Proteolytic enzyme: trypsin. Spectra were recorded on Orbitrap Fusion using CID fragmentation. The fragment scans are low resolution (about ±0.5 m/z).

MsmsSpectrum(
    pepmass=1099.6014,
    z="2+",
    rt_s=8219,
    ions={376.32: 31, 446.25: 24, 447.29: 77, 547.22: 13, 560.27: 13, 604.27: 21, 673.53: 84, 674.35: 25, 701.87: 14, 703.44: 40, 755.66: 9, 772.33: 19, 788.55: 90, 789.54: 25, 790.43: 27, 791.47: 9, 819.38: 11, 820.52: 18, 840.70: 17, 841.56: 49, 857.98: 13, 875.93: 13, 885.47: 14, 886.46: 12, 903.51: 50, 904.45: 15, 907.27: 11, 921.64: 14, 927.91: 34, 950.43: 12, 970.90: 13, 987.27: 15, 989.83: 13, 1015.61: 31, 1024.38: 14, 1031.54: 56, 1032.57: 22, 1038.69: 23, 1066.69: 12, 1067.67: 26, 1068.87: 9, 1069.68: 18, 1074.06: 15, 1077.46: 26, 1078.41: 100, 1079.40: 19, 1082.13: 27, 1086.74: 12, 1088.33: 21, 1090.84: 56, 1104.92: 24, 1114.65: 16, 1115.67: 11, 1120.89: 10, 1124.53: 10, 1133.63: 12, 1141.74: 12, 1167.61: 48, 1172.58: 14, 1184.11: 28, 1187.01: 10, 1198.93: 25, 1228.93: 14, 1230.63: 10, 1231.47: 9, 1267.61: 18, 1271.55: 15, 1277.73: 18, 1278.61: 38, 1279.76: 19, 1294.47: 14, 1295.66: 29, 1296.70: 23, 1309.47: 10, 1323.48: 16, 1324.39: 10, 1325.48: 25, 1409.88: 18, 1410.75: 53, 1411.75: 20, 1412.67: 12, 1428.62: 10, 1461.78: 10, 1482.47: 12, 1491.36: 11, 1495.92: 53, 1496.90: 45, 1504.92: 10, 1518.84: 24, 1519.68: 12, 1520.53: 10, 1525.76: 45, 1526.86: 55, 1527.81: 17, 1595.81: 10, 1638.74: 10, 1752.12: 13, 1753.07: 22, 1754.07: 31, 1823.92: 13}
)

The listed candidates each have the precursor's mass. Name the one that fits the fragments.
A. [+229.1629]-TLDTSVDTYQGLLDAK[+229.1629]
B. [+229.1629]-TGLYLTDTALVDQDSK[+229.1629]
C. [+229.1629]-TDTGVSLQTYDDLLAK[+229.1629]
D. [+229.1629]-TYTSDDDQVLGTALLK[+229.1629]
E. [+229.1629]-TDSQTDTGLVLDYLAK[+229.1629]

Answer: C
Tally of matched b and y ions: 6 for A, 3 for B, 21 for C, 4 for D and 7 for E.

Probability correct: 99%
Annotation:
788.55  y5+
673.53  y4+
447.29  y2+
1090.84  precursor-H2O++
1031.54  b8+
1495.92  y11+
1410.75  b11+
903.51  y6+ or b7+
1167.61  y8+
1525.76  b12+
1496.90  y11+ 13C
703.44  b5+
376.32  y1+
1295.66  b10+ or y9+
790.43  b6+
789.54  y5+ 13C
674.35  y4+ 13C
446.25  b2+
1032.57  b8+ 13C
1753.07  y14+
604.27  b4+
1411.75  b11+ 13C
772.33  b6-H2O+
1277.73  y9-H2O+ or b10-H2O+
1114.65  b9-H2O+
885.47  b7-H2O+
560.27  y3+
547.22  b3+
1066.69  y7+
1115.67  b9-H2O+ 13C
1638.74  b13+
791.47  b6+ 13C